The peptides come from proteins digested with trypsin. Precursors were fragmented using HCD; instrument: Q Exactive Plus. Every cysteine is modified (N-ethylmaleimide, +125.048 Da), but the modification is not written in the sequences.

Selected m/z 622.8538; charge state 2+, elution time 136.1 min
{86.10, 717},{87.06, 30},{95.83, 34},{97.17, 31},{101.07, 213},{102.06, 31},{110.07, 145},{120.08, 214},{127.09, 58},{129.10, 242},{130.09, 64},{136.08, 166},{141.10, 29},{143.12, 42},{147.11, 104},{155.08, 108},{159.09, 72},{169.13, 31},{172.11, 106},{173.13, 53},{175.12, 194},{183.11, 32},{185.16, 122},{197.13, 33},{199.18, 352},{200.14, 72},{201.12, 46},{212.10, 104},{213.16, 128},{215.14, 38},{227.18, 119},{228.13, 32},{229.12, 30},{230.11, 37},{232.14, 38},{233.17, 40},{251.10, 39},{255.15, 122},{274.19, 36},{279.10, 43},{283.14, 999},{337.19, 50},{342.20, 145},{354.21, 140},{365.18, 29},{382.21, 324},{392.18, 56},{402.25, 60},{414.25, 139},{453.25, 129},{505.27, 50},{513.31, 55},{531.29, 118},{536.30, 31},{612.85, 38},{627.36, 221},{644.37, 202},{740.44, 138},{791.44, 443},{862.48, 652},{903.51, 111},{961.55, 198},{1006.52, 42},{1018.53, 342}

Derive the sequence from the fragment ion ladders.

Precursor m/z = 622.8538, charge = 2+, neutral mass = 1243.693 Da.

y ladder from the C-terminus, baseline water + proton = 19.018:
y1 175.12: +156.10 = R
y(n) 414.25: +239.13 = a gap, left open
y(n) 513.31: +99.06 = V
y(n) 627.36: +114.05 = N
y(n) 740.44: +113.08 = L/I
y(n) 903.51: +163.07 = Y
y(n) 1018.53: +115.02 = D
Remainder from the last y ion to MH+: 226.17 = tentatively L/I + L/I

b series, read from the N-terminus, starting from a proton (1.007):
b2 227.18: +226.17 = tentatively L/I + L/I
b3 342.20: +115.02 = D
b4 505.27: +163.07 = Y

Result: [226.17]DYLNV[239.13]R, incomplete where a mass is shown. Any L could be I.

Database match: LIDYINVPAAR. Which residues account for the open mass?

226.17 Da is LI, whose residues add up to 226.168.
239.13 Da is PAA, whose residues add up to 239.127.
The whole peptide comes to 1243.692 Da, against 1243.693 measured.

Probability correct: 99%
Assigned peaks: y_1 +R = 175.12, y_4 +PAA = 414.25, y_5 +V = 513.31, y_6 +N = 627.36, y_7 +I = 740.44, y_8 +Y = 903.51, y_9 +D = 1018.53, b_2 +LI = 227.18, b_3 +D = 342.20, b_4 +Y = 505.27, a_2 = 199.18, NVPA internal = 382.21, IDY internal = 392.18, imm L/I = 86.10, imm N = 87.06, imm Y = 136.08